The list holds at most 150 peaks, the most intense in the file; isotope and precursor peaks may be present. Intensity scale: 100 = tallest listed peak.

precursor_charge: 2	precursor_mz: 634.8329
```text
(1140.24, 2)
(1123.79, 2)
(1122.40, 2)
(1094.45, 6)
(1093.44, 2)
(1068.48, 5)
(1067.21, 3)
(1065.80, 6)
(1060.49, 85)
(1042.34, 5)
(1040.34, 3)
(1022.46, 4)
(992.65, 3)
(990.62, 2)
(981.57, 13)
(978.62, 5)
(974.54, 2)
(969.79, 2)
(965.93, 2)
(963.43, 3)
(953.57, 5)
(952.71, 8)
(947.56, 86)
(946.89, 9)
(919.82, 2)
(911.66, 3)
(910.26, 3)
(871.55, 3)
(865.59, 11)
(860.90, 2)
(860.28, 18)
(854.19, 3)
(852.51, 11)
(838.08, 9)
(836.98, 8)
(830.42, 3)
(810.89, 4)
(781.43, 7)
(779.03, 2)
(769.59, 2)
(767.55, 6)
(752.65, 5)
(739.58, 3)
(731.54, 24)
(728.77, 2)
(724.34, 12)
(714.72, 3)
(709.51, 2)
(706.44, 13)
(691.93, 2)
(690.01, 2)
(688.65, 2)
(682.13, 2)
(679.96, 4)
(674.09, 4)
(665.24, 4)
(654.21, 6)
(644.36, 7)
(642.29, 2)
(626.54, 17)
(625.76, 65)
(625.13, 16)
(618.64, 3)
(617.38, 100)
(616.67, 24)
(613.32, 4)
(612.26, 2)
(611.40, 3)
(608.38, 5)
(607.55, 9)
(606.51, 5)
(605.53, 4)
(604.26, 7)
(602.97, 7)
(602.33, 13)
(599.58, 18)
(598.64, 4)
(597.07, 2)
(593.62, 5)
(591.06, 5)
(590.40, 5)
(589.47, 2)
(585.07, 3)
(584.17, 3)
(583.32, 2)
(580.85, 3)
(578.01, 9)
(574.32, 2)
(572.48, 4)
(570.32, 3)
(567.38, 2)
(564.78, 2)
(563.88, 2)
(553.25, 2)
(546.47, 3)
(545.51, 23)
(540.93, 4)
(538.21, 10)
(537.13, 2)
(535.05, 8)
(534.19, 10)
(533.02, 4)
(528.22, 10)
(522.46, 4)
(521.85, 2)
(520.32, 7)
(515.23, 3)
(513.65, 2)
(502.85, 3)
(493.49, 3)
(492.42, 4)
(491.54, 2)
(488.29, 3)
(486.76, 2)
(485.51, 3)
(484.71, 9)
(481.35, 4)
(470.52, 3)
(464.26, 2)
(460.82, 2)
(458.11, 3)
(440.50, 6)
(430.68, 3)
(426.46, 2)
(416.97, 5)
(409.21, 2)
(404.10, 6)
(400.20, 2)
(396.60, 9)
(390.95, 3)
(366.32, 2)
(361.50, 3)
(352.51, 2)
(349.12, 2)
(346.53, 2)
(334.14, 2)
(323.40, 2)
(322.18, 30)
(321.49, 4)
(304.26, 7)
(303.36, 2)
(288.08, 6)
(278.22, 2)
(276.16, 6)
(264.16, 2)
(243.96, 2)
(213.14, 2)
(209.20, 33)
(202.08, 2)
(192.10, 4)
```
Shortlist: {"AHLSESVGAELR": 0.99}
Cleavages seen: 10 of 11; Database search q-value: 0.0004; Organism: Anaerotignum neopropionicum; Measured neutral mass: 1267.651 Da; Residues the ladder does not order: L11-R12
Identified fragments:
209.20 b2
304.26 b3-18
322.18 b3
488.29 y4
520.32 b5-18
528.22 y5-17
538.21 b5
545.51 y5
546.47 y5 isotope
599.58 y11^2+
607.55 b6-18
625.76 precursor-18^2+
644.36 y6
706.44 b7-18
724.34 b7
731.54 y7
781.43 b8
852.51 b9
860.28 y8
947.56 y9
981.57 b10
1060.49 y10

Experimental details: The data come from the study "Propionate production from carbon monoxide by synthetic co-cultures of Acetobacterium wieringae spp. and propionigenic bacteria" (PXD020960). Species in the dataset: Acetobacterium wieringae and Anaerotignum neopropionicum DSM 3847. Sample details: strain: Acetobacterium wieringae strain JM + Anaerotignum neopropionicum DSM 3847; material: cell pellet; treatment: carbon monoxide with 20 mM acetate; medium: basal medium with 1 mM formate, 0.1 g/L yeast extract, 20 mM acetate, CO/N2/CO2 (50:30:20) headspace; time: day 15; extract: SDS lysate, in-gel trypsin digest; fraction: gel slice 2. The sample was digested using trypsin. Instrument used: LTQ Orbitrap. Fragmentation used: CID. MS2 resolution: low (0.5 m/z tolerance).